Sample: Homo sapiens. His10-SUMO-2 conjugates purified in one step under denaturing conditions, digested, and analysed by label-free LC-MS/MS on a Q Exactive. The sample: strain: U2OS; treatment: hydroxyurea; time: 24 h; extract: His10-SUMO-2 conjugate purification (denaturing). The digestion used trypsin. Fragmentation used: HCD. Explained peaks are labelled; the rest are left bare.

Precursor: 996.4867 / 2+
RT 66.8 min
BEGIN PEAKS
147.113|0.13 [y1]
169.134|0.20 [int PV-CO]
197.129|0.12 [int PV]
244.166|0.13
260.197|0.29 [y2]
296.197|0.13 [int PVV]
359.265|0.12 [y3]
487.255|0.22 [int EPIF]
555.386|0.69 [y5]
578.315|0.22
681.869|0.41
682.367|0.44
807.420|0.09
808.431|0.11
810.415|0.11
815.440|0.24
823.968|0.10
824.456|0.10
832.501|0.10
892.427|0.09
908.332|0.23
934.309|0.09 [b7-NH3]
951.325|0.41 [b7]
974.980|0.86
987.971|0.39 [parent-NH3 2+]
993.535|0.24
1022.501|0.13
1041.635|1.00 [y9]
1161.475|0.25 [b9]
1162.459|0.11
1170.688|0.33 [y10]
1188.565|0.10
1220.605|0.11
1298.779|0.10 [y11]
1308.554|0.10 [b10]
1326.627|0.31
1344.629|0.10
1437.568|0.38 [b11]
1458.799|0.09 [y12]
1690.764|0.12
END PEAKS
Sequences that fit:
* [Carbamyl]-SQDC[Carbamidomethyl]C[Carbamidomethyl]KEPIFEPVVLK [confident]
Chemical formula: C86H138N22O28S2 | Mass error: +4.8 ppm | Taxon: Homo sapiens | Observed mass: 1990.959 Da